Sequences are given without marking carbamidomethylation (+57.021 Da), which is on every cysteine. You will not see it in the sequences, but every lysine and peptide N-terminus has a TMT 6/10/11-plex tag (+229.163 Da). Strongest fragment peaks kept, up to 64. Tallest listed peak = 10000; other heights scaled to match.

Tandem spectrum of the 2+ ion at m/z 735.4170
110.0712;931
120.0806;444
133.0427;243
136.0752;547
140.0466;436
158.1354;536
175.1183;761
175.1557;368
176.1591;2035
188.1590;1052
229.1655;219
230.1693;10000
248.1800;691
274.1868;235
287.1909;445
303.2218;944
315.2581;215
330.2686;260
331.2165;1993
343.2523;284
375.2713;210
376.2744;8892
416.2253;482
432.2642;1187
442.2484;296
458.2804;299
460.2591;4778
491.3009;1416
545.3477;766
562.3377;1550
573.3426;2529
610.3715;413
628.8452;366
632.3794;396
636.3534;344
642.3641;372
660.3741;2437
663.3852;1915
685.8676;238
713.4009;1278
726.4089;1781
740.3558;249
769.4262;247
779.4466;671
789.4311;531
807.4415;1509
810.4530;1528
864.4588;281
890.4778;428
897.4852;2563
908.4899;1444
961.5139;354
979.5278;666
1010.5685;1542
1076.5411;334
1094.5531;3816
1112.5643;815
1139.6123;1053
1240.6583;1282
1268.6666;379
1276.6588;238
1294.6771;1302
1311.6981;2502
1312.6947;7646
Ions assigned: 376.27 [y1] | 491.30 [y2] | 562.34 [y3] | 663.39 [y4] | 810.45 [y5] | 897.49 [y6] | 1010.57 [y7] | 1139.61 [y8] | 331.22 [b1] | 460.26 [b2] | 573.34 [b3] | 660.37 [b4] | 807.44 [b5] | 908.49 [b6] | 979.53 [b7] | 1094.55 [b8] | 442.25 [b2-H2O] | 642.36 [b4-H2O] | 789.43 [b5-H2O] | 890.48 [b6-H2O] | 961.51 [b7-H2O] | 1076.54 [b8-H2O] | 303.22 [a1] | 432.26 [a2] | 545.35 [a3] | 632.38 [a4] | 779.45 [a5] | 726.41 [p-H2O^2+] | 120.08 [F immonium] | 230.17 [intact tag]
ID: TELSFTADK (prob. 0.99)
Modifications: only the fixed ones
Chemical formula: C60[13C]8H110N12[15N]2O21
Precursor error: +1.0 ppm
Matched intensity: 68%
Bonds covered: 8 of 8
Source protein: Sortilin-related receptor (NEMVEDRAFT_v1g240569, A7RTH9)
Organism: Nematostella vectensis

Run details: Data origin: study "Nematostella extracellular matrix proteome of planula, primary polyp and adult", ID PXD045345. The sample derives from Nematostella vectensis. The sample: material: decellularized mesoglea (extracellular matrix). Digest: trypsin. Data were collected on Q Exactive.